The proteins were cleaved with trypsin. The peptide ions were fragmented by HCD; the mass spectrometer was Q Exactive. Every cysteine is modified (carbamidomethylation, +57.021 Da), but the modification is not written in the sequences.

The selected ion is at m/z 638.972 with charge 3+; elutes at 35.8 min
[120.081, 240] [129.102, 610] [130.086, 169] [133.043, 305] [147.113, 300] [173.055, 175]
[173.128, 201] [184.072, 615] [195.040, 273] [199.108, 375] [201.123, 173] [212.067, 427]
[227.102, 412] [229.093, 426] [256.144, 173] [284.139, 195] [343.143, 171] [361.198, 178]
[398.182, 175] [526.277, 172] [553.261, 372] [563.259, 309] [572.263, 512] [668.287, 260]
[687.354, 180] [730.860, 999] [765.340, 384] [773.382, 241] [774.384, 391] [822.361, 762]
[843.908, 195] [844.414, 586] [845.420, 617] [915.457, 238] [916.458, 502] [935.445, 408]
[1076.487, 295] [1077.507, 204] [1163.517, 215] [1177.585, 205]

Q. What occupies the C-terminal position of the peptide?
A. K, lysine.

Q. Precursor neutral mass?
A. With 1.00728 as the proton mass, (m/z − 1.00728) × 3 = 1913.894 Da.

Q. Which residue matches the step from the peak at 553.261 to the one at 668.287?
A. gap=115.026; residue=asparagine (N) with deamidation; residue mass=115.027

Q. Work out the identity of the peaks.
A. 147.113: y1, 553.261: y4, 668.287: y5, 765.340: y6, 822.361: y7, 935.445: y8, 1177.585: y10, 730.860: y12++, 843.908: y14++, 229.093: b2, 129.102: y1-H2O, 130.086: y1-NH3, 212.067: b2-NH3, 398.182: int. PWN, 526.277: int. PWNK

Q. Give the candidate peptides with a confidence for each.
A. NNPEPWNKLGPN[Deamidated]DQYK - good

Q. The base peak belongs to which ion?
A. Identity of m/z 730.860: y12++ - the last 12 residues (PWNKLGPNDQYK), charge 2+.

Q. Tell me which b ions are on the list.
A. b2.